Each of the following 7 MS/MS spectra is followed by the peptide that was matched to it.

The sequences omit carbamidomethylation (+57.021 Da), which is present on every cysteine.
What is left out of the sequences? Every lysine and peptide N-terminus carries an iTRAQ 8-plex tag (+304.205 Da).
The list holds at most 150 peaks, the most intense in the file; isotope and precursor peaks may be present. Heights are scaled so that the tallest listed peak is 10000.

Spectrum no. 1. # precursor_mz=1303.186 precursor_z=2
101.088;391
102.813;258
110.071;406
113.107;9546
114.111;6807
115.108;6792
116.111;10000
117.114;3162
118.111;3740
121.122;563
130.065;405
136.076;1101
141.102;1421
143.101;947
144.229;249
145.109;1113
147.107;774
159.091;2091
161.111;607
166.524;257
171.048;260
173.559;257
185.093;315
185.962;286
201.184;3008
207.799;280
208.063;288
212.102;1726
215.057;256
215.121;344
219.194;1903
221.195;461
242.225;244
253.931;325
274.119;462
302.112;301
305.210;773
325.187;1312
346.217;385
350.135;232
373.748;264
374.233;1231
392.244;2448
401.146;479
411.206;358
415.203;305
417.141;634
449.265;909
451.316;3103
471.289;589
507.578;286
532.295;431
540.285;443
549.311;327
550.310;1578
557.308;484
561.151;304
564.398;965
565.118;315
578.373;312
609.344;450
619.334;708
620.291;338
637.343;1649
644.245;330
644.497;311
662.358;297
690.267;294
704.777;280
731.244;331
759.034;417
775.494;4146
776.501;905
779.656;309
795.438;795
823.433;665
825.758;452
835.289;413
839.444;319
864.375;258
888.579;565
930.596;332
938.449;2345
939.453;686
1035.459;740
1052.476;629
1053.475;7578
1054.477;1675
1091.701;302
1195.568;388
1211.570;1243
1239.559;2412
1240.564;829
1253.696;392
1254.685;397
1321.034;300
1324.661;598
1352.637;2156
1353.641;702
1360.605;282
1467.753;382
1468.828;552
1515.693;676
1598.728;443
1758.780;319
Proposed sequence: SGTSWDDWLYTTLPNLK
Match probability: 99%
Share of listed intensity explained: 72%
Annotated peaks: reporter (116.111); reporter (113.107); b7 (1053.475); reporter (114.111); reporter (115.108); y4 (775.494); reporter (118.111); reporter (117.114); y1 (451.316); b1 (392.244); b8 (1239.559); b6 (938.449); b9 (1352.637); imm(W) (159.091); int PN (212.102); b7 M+1 (1054.477); b4 (637.343); b3 (550.310); int LPN (325.187); imm(Y) (136.076); y2 (564.398); b2 (449.265); y4 M+1 (776.501); b8 M+1 (1240.564); tag ion (305.210); b7-H2O (1035.459); b4-H2O (619.334); b9 M+1 (1353.641); b6 M+1 (939.453); b10 (1515.693); int WDD (417.141); y5 (888.579); reporter (121.122); int SW (274.119); a4 (609.344); b11-H2O (1598.728); int WD (302.112)

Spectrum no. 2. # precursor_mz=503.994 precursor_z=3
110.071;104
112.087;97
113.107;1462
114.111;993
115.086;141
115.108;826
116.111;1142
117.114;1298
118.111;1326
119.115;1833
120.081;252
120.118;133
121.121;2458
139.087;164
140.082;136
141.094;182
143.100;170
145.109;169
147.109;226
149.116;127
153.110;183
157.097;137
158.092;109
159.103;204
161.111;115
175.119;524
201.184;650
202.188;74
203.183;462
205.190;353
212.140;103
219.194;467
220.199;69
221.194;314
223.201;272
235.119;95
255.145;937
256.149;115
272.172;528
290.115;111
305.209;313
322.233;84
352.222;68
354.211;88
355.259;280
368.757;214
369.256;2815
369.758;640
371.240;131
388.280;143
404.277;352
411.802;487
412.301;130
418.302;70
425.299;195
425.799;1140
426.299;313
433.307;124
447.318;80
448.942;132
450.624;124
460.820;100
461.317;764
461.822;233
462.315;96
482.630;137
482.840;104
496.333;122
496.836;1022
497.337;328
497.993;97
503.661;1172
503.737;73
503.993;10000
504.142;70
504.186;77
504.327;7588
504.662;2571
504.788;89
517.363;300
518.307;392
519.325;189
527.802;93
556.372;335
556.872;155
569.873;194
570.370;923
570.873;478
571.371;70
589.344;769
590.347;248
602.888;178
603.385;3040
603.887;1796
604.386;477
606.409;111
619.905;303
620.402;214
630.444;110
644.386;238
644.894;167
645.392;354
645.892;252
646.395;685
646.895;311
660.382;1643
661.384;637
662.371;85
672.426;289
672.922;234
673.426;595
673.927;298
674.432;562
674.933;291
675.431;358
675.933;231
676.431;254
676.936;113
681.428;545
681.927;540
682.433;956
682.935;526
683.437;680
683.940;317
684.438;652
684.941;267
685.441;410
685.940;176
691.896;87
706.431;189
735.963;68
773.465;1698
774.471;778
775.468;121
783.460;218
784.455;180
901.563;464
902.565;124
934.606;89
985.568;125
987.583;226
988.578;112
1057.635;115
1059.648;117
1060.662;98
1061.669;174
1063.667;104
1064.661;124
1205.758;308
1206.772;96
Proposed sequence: KIAAFVPR
Match probability: 99%
Share of listed intensity explained: 62%
Annotated peaks: prec+++ (503.993); prec+++ M+1 (504.327); b1++ (369.256); prec+++ M+2 (504.662); reporter (121.121); reporter (119.115); y7 (773.465); y6 (660.382); reporter (113.107); reporter (118.111); reporter (117.114); reporter (116.111); b2++ (425.799); b4++ (496.836); reporter (114.111); y2-NH3 (255.145); b5++ (570.370); reporter (115.108); y7 M+1 (774.471); y5 (589.344); b3++ (461.317); b1++ M+1 (369.758); y6 M+1 (661.384); y2 (272.172); y1 (175.119); b5++ M+1 (570.873); y4 (518.307); b4++ M+1 (497.337); tag ion (305.209); b2++ M+1 (426.299); b6++ (619.905); y5 M+1 (590.347); b3++ M+1 (461.822); b6++ M+1 (620.402); reporter (120.118); y3 (371.240); y7 M+2 (775.468); y2-NH3 M+1 (256.149); y1-NH3 (158.092); prec-H2O+++ (497.993); imm(R-NH3) (112.087); y3-NH3 (354.211); b5++ M+2 (571.371)

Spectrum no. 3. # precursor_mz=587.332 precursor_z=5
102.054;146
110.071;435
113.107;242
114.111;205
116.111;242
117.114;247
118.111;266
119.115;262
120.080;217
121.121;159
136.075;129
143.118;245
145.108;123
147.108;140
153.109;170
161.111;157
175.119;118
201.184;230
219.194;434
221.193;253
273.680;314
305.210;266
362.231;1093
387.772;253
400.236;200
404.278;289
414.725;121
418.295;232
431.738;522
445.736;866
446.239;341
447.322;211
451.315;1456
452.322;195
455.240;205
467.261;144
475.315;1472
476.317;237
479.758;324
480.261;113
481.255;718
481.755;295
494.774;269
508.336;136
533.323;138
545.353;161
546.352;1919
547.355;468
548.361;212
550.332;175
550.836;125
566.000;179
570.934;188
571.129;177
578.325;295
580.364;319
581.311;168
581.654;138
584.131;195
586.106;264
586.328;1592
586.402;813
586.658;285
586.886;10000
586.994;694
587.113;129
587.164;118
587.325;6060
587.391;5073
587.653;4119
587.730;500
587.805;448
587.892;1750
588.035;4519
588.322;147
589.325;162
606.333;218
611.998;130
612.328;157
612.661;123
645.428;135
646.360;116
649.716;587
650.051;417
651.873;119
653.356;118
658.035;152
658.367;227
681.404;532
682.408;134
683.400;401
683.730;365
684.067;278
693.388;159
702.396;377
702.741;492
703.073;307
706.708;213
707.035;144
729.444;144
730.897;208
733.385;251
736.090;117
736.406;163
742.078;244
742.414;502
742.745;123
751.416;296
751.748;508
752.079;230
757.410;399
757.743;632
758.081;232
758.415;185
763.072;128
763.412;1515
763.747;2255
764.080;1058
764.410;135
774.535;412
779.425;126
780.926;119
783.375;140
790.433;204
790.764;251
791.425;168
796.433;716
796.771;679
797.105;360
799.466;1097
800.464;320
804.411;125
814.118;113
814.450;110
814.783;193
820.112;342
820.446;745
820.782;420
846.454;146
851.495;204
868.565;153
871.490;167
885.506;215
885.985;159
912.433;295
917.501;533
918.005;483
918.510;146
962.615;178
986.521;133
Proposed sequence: GIAVGIFHPGFNKTGM[Oxidation]TEK
Match probability: 99%
Share of listed intensity explained: 31%
Annotated peaks: y15+++ M+1 (763.747); b3 (546.352); y15+++ (763.412); b2 (475.315); y1 (451.315); b1 (362.231); y15+++ M+2 (764.080); y17+++ M+1 (820.446); y16+++ (796.433); y16+++ M+1 (796.771); b13+++ (649.716); y11++ (917.501); y3 (681.404); b16+++ M+1 (751.748); y11++ M+1 (918.005); b3 M+1 (547.355); imm(H) (110.071); y17+++ M+2 (820.782); b13+++ M+1 (650.051); b14+++ (683.400); b15+++ (702.396); b14+++ M+1 (683.730); y16+++ M+2 (797.105); y17+++ (820.112); y2 (580.364); b16+++ (751.416); b14+++ M+2 (684.067); reporter (118.111); tag ion (305.210); reporter (119.115); reporter (117.114); reporter (113.107); reporter (116.111); b2 M+1 (476.317); b16+++ M+2 (752.079); y13+++ (706.708); b3 M+2 (548.361); a2 (447.322); reporter (114.111); int GIFH (455.240); y1 M+1 (452.322); b8++ (550.332); reporter (121.121); y11+++ M+1 (612.328); imm(E) (102.054); y11++ M+2 (918.510); b4 (645.428); y15+++ M+3 (764.410); y3 M+1 (682.408); y6 (986.521); y11+++ (611.998); b8++ M+1 (550.836); y11+++ M+2 (612.661); y4++ (414.725)

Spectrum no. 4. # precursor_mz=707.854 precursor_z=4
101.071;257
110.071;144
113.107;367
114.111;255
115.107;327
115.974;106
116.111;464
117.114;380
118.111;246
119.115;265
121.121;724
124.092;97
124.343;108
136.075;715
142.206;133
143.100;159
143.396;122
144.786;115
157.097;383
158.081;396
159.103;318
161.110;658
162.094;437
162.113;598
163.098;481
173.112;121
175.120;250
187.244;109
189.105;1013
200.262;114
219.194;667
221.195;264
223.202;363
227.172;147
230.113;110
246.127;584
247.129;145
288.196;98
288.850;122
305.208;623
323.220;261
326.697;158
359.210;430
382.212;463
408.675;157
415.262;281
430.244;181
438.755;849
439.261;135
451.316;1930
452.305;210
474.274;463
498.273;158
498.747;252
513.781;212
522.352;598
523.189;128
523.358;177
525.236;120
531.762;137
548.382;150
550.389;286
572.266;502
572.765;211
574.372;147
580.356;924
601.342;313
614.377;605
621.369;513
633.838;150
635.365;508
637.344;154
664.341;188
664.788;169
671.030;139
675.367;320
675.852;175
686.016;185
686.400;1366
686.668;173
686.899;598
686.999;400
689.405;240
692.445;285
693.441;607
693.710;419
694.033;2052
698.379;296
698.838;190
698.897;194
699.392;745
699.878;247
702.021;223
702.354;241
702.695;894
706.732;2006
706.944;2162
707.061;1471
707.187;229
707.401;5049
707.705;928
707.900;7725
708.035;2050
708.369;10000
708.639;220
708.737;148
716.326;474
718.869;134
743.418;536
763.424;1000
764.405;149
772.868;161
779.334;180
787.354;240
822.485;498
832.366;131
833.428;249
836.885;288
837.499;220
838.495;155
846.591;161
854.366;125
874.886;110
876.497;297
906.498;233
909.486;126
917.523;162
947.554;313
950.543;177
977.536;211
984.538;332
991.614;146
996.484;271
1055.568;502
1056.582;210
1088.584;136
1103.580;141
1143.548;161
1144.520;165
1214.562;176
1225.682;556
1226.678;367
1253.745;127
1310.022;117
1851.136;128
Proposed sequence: TTQQLASSYSM[Oxidation]GDSTQELEK
Match probability: 99%
Share of listed intensity explained: 14%
Annotated peaks: y1 (451.316); b4 (763.424); y2 (580.356); reporter (121.121); imm(Y) (136.075); y3 (693.441); b3 (635.365); y4 (822.485); reporter (116.111); reporter (117.114); reporter (113.107); reporter (115.107); b6 (947.554); b5 (876.497); reporter (119.115); imm(Q) (101.071); reporter (114.111); reporter (118.111); y5 (950.543); y11++ (772.868)

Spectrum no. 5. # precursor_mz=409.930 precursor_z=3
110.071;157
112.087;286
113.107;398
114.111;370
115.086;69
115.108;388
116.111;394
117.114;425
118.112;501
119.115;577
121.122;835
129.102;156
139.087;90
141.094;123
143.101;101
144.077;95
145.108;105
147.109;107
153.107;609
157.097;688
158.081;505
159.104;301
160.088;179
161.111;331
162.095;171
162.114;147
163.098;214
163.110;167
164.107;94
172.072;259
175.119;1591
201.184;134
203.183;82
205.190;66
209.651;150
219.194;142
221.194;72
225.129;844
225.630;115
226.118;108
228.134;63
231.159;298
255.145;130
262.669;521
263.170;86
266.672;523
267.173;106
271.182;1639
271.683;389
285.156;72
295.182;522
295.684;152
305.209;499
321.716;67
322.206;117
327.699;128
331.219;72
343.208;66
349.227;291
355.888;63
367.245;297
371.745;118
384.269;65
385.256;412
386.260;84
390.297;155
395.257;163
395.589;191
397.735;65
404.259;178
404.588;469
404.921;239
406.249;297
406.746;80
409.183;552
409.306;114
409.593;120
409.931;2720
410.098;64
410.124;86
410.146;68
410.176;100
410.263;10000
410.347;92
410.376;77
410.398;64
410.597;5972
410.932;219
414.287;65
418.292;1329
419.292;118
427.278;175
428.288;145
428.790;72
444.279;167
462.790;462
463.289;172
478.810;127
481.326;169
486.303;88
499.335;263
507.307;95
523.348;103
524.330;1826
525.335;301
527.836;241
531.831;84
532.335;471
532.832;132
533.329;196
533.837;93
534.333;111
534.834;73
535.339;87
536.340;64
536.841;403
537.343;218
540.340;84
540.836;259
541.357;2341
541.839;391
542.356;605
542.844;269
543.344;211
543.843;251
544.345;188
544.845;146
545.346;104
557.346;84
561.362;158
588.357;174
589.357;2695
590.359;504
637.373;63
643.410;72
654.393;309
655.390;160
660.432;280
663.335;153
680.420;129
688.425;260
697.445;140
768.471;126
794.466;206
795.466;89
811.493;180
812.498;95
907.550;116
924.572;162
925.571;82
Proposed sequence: RIPAITPR
Match probability: 90%
Share of listed intensity explained: 18%
Annotated peaks: prec+++ (409.931); y1 (175.119); reporter (121.122); reporter (119.115); reporter (118.112); tag ion (305.209); reporter (117.114); reporter (113.107); reporter (116.111); reporter (115.108); reporter (114.111); y6 (654.393); b1++ (231.159); imm(R-NH3) (112.087); prec-NH3+++ (404.259); b5++ (428.288); y2-NH3 (255.145); y6++ (327.699); b6++ (478.810); b4++ (371.745); y4 (486.303); y5 (557.346); b5++ M+1 (428.790); y6-NH3 (637.373)

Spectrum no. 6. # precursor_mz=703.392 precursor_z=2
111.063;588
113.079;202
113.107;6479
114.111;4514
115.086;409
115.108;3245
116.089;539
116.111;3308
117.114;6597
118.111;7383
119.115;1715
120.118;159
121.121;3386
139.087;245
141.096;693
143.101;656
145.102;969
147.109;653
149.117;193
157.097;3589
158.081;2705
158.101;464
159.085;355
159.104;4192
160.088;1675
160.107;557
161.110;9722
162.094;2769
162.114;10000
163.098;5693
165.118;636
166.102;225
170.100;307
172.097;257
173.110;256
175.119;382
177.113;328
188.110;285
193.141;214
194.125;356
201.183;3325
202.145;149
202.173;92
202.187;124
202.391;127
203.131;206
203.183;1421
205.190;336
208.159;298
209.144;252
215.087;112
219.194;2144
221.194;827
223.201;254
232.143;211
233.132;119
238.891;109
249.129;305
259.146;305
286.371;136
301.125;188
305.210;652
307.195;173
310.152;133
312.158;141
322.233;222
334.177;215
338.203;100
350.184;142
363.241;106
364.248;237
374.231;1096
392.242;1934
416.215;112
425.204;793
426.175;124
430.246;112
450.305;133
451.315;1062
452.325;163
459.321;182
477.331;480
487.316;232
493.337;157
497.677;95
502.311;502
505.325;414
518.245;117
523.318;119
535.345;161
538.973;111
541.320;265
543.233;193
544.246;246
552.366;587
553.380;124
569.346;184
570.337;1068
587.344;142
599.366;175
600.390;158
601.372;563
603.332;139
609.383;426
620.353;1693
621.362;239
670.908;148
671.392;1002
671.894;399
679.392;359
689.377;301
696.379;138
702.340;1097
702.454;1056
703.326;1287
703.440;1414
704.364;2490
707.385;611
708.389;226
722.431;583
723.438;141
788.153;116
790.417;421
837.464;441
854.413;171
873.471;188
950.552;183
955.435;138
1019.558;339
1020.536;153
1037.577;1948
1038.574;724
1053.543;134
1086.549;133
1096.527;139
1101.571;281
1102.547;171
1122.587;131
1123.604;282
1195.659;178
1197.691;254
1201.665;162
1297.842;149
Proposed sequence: SIDSM[Oxidation]TK
Match probability: 90%
Share of listed intensity explained: 37%
Annotated peaks: reporter (118.111); reporter (117.114); reporter (113.107); reporter (114.111); reporter (121.121); reporter (116.111); reporter (115.108); b1 (392.242); reporter (119.115); b3 (620.353); y1 (451.315); prec-CH4SO++ (671.392); tag ion (305.210); b4 (707.385); y2 (552.366); y4-CH4SO (722.431); a2 (477.331); b5-CH4SO (790.417); b2 (505.325); prec-CH4SO++ M+1 (671.894); a4 (679.392); b4-H2O (689.377); b3 M+1 (621.362); a1 (364.248); b2-H2O (487.316); b4 M+1 (708.389); b5 (854.413); y2-NH3 (535.345); reporter (120.118); y4-CH4SO M+1 (723.438)

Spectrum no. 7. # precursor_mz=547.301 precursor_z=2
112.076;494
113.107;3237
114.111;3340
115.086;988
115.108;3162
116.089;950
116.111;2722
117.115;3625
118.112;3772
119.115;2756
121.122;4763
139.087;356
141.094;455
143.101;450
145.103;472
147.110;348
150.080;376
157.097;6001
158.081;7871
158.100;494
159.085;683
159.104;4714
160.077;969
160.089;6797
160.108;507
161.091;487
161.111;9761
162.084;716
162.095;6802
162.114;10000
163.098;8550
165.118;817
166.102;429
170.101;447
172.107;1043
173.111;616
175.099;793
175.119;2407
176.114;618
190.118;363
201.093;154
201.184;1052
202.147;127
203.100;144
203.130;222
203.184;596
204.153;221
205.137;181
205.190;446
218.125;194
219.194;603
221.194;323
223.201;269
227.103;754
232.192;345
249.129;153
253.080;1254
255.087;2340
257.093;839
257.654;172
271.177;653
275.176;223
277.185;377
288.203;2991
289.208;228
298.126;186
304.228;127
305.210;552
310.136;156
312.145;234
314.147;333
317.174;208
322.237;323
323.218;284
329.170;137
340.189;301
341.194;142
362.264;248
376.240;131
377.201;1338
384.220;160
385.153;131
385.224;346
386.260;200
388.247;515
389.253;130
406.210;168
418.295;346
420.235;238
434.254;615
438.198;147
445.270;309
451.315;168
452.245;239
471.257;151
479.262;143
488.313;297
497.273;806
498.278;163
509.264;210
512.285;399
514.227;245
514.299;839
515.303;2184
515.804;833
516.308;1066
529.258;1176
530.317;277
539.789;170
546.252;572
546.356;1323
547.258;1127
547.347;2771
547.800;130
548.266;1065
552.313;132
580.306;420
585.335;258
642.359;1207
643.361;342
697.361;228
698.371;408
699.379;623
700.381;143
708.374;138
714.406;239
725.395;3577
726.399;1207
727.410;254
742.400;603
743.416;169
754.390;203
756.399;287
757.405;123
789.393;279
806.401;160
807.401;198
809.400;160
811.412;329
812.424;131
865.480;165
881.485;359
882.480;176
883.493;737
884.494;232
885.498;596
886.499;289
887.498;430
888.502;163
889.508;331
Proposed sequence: M[Oxidation]GAPEIR
Match probability: 90%
Share of listed intensity explained: 28%
Annotated peaks: reporter (121.122); reporter (118.112); reporter (117.115); reporter (114.111); reporter (113.107); reporter (115.108); y2 (288.203); reporter (119.115); reporter (116.111); y1 (175.119); prec-CH4SO++ (515.303); y6 (642.359); b3-CH4SO (516.308); y4 (514.299); prec-CH4SO++ M+1 (515.804); y4-NH3 (497.273); y2-NH3 (271.177); b5-CH4SO (742.400); tag ion (305.210); b3 (580.306); y6 M+1 (643.361); b2-CH4SO (445.270); y5 (585.335); b1 (452.245); y2 M+1 (289.208); b2 (509.264); y4++ (257.654); y4-NH3 M+1 (498.278); b5 (806.401); a3 (552.313)

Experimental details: Material from Phaeodactylum tricornutum was analysed. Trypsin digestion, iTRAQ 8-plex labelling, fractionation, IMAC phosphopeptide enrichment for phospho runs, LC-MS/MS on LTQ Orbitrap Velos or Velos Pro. Enzyme used for proteolysis: trypsin. Spectra from LTQ Orbitrap Velos.